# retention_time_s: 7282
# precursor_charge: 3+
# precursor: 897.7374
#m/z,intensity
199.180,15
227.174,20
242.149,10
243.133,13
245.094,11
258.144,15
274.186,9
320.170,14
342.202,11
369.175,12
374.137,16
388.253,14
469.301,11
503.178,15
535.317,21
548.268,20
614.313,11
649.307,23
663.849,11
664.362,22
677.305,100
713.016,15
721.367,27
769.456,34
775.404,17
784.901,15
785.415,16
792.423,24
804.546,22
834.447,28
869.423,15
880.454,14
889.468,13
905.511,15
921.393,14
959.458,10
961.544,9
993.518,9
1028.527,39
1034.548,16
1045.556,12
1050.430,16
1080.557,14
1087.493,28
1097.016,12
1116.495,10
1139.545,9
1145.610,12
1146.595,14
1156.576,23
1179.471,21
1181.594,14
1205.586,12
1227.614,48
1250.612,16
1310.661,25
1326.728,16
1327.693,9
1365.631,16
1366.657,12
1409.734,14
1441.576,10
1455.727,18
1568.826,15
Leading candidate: RYPMEPM(ox)EEFDSEEIQEFLQK, near certain, 99%
Formula: C118H175N27O41S2
Monoisotopic mass: 2690.1880 Da
Error: +0.9 ppm
Bond coverage: 14 of 20
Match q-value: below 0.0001
Protein: Protein disulfide-isomerase (MEDL_18638, A0A8S3RB33)
Protein positions: 458-478
Species: Mytilus edulis
Observed mass: 2690.190 Da
Peak assignments:
258.144 y2-NH3
320.170 b2
374.137 int EPM(ox)
388.253 y3
503.178 int EPM(ox)E
535.317 y4
548.268 b4
649.307 a5
664.362 y5
677.305 b5
775.404 y6-NH3
792.423 y6
905.511 y7
921.393 b7
1034.548 y8
1050.430 b8
1179.471 b9
1250.612 y10
1365.631 y11
1441.576 b11

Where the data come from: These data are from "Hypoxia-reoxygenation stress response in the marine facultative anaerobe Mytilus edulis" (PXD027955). Species: Mytilus edulis. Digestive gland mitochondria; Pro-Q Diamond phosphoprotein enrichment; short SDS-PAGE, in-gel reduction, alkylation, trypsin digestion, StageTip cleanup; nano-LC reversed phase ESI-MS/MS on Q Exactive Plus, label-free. Sample details: material: digestive gland mitochondria; extract: phosphoprotein enrichment; treatment: hypoxia-reoxygenation (10 min anoxia, 15 min reoxygenation). Digestion: trypsin.